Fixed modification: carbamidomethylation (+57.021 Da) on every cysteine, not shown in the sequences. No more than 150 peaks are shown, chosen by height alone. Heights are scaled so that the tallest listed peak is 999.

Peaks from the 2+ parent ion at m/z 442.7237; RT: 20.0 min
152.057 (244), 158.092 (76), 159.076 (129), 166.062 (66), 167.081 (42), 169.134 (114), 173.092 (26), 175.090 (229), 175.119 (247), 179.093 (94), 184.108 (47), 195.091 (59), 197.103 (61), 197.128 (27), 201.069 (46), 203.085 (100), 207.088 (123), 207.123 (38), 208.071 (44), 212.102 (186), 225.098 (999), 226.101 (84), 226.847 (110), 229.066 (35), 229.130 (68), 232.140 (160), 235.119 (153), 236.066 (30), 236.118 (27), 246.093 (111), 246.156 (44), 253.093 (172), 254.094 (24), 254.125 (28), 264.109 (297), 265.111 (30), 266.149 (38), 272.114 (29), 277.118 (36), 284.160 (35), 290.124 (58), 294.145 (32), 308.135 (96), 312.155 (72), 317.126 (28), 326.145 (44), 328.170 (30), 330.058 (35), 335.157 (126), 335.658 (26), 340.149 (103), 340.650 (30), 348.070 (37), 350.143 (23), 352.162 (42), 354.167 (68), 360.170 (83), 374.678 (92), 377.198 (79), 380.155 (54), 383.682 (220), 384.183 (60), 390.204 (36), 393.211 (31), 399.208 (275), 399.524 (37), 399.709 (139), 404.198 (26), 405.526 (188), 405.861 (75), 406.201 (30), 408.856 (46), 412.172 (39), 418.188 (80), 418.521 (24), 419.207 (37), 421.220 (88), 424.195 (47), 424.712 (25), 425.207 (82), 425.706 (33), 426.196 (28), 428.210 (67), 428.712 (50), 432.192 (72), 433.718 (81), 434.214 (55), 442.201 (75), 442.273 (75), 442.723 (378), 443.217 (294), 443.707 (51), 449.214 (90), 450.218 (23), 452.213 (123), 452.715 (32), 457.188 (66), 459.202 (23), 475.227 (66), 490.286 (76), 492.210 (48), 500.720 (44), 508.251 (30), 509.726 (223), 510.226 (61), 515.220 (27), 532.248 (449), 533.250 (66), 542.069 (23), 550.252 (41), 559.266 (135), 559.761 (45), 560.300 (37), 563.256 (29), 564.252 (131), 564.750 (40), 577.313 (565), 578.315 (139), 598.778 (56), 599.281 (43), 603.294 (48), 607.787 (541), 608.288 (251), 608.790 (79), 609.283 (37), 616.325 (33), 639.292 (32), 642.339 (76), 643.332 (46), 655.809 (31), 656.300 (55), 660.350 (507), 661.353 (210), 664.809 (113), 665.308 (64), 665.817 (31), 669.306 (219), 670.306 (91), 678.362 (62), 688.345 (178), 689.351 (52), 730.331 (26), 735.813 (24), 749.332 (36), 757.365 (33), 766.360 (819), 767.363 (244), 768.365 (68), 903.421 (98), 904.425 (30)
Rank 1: SHWLEGR [highly likely]
Modified residues: none; Chemical formula: C39H57N13O11; Theoretical neutral mass: 883.4300 Da; Precursor error: +3.2 ppm; Explained intensity: 23%; Bonds covered: 4 of 6; Protein: Uncharacterized protein YffS (yffS, P76550); Measured neutral mass: 883.433 Da; Termini: one end was not made by the enzyme; Order taken from the database: W3-E5
Peaks accounted for:
175.119 y1+
232.140 y2+
660.350 y5+
399.208 y6++
225.098 b2+
158.092 y1-NH3+
642.339 y5-H2O+
390.204 y6-H2O++
207.088 b2-H2O+
197.103 a2+
433.718 precursor-H2O++
434.214 precursor-NH3++
442.723 precursor++
226.101 b2+ M+1
399.709 y6++ M+1
661.353 y5+ M+1

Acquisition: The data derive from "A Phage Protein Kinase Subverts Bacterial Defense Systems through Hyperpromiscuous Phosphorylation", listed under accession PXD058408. Sampled organism(s): Escherichia coli. Conditions of this sample: material: cells. Peptides were produced with trypsin as the protease. The method of fragmentation was HCD.